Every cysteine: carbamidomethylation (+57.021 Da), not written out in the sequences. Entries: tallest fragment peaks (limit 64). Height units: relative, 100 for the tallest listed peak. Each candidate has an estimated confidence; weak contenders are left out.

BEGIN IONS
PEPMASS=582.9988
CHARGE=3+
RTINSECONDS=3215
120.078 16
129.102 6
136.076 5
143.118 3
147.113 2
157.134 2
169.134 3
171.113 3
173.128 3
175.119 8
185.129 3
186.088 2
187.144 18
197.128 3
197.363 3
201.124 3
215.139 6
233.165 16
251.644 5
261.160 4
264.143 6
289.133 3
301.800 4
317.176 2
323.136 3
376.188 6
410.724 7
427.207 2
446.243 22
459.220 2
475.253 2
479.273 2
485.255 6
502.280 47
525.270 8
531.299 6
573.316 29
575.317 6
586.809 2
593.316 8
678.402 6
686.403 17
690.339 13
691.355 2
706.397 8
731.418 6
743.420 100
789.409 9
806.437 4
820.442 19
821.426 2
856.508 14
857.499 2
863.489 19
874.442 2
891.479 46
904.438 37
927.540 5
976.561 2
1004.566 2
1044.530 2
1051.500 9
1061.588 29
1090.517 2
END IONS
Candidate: RPPQGGINALGLAPVMR
Estimated probability: 99%
Other contenders: nothing close
Formula: C76H131N25O20S | Mass error: +1.3 ppm | Intensity explained: 67% | Bond coverage: 10 of 16 | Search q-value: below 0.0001 | Species: Sordaria macrospora | Residues whose order the peaks leave open: R1-Q4, P14-M16
Annotated peaks:
* 143.118 = int GI-CO
* 157.134 = int AL-CO
* 169.134 = int PV-CO
* 171.113 = int GI
* 175.119 = y1
* 185.129 = int AL
* 186.088 = int QG
* 197.128 = int PV
* 251.644 = y4 2+
* 289.133 = y2-NH3
* 410.724 = b8 2+
* 446.243 = b9 2+
* 479.273 = b4
* 485.255 = y4-NH3
* 502.280 = y4
* 531.299 = b11 2+
* 573.316 = y5
* 593.316 = b6
* 678.402 = a7
* 686.403 = y6
* 706.397 = b7
* 743.420 = y7
* 820.442 = b8
* 856.508 = y8
* 863.489 = a9
* 874.442 = b9-NH3
* 891.479 = b9
* 927.540 = y9
* 1004.566 = b10
* 1061.588 = b11

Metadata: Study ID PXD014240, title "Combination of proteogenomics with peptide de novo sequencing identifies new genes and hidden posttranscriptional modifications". Species: Sordaria macrospora. The digest was prepared with trypsin.